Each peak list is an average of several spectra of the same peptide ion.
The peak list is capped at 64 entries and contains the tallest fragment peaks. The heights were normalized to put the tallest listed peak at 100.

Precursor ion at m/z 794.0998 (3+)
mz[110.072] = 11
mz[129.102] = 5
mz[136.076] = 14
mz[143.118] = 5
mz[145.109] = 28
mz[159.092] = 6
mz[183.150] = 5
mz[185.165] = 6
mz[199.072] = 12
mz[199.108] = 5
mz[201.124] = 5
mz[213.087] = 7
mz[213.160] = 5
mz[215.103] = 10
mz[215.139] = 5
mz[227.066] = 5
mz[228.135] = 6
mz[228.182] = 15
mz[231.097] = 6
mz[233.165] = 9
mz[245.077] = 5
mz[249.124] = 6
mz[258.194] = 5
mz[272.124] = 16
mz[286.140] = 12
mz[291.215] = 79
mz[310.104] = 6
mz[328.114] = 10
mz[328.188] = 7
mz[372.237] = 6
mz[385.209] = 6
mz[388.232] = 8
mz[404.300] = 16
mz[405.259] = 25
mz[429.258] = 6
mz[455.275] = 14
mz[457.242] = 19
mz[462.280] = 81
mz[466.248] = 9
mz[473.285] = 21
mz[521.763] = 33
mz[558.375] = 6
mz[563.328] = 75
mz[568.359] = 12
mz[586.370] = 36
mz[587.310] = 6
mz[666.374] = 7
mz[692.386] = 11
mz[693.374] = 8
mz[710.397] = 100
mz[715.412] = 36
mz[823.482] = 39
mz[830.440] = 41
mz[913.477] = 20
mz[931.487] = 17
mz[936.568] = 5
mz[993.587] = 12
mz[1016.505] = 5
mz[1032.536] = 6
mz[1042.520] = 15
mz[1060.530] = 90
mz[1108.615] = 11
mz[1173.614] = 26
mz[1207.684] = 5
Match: [iTRAQ4plex]-LGGTIEDTEIVDGLIFTGNK[iTRAQ4plex] (99%)
Chemical formula: C100[13C]6H174N24[15N]2O35 | Calculated monoisotopic mass: 2379.2777 Da | Explained intensity: 81% | Bond coverage: 18 of 19 | Residues whose order the peaks leave open: none
Assigned peaks: y5 (710.397), b9 (1060.530), y3 (462.280), y1 (291.215), y4 (563.328), b7 (830.440), y6 (823.482), b5 (586.370), b6 (715.412), cleaved tag (145.109), b10 (1173.614), y2 (405.259), b4 (473.285), b8-H2O (913.477), b8 (931.487), int VDG (272.124), b9-H2O (1042.520), b4-H2O (455.275), int DGL (286.140), b5-H2O (568.359), y8 (993.587), y5-H2O (692.386), y9 (1108.615), int VD (215.103), y5-NH3 (693.374), y2-NH3 (388.232), int IVD (328.188), int TE-H2O (213.087), int IV-CO (185.165), int TE (231.097), a9 (1032.536), int FT (249.124), int IVDG (385.209), a5 (558.375), b3 (372.237), y10 (1207.684), int IV (213.160), b1 (258.194), int TI (215.139), int ED (245.077), y7 (936.568), int ED-H2O (227.066)

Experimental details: Source species: Plasmodium falciparum. The fragmentation method was HCD.